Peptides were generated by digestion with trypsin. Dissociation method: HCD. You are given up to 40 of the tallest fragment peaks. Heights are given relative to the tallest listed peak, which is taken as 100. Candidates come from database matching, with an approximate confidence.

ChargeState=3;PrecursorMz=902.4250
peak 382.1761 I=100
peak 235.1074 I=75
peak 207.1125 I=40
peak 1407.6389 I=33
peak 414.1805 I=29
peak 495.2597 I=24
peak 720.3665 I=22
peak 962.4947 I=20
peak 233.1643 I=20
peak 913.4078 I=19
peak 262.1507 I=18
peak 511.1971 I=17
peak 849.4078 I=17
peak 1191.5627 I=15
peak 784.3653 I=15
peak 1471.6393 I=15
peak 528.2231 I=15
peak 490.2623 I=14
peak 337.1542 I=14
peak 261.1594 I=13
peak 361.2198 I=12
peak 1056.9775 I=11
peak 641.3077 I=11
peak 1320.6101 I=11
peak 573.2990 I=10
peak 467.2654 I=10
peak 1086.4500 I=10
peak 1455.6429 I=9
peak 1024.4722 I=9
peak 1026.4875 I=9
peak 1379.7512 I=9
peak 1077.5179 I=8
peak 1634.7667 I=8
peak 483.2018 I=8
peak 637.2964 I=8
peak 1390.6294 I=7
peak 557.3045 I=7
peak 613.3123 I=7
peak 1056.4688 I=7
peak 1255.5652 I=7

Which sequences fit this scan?
SFFIVPGMQNLSENDLEFM(+15.99)EVSR
Confidence: 0.99
Alternatives: none

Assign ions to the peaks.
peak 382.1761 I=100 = b3
peak 235.1074 I=75 = b2
peak 207.1125 I=40 = a2
peak 1407.6389 I=33 = y12-CH4SO
peak 414.1805 I=29 = internal PGMQ
peak 495.2597 I=24 = b4
peak 720.3665 I=22 = y6-CH4SO
peak 962.4947 I=20 = y8-CH4SO
peak 233.1643 I=20 = internal FI-CO
peak 913.4078 I=19 = y7
peak 262.1507 I=18 = y2
peak 511.1971 I=17 = ?
peak 849.4078 I=17 = y7-CH4SO
peak 1191.5627 I=15 = y10-CH4SO
peak 784.3653 I=15 = y6
peak 1471.6393 I=15 = y12
peak 528.2231 I=15 = internal PGMQN
peak 490.2623 I=14 = y4
peak 337.1542 I=14 = ?
peak 261.1594 I=13 = internal FI
peak 361.2198 I=12 = y3
peak 1056.9775 I=11 = y18++ 13C
peak 641.3077 I=11 = internal PGMQNL
peak 1320.6101 I=11 = y11-CH4SO
peak 573.2990 I=10 = y5-CH4SO
peak 467.2654 I=10 = a4
peak 1086.4500 I=10 = ?
peak 1455.6429 I=9 = ?
peak 1024.4722 I=9 = y18-CH4SO++
peak 1026.4875 I=9 = y8
peak 1379.7512 I=9 = ?
peak 1077.5179 I=8 = y9-CH4SO
peak 1634.7667 I=8 = y14-CH4SO
peak 483.2018 I=8 = ?
peak 637.2964 I=8 = y5
peak 1390.6294 I=7 = ?
peak 557.3045 I=7 = ?
peak 613.3123 I=7 = ?
peak 1056.4688 I=7 = y18++
peak 1255.5652 I=7 = y10

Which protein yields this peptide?
DUF4136 domain-containing protein (CT1157, Q8KD97), residues 62 to 84.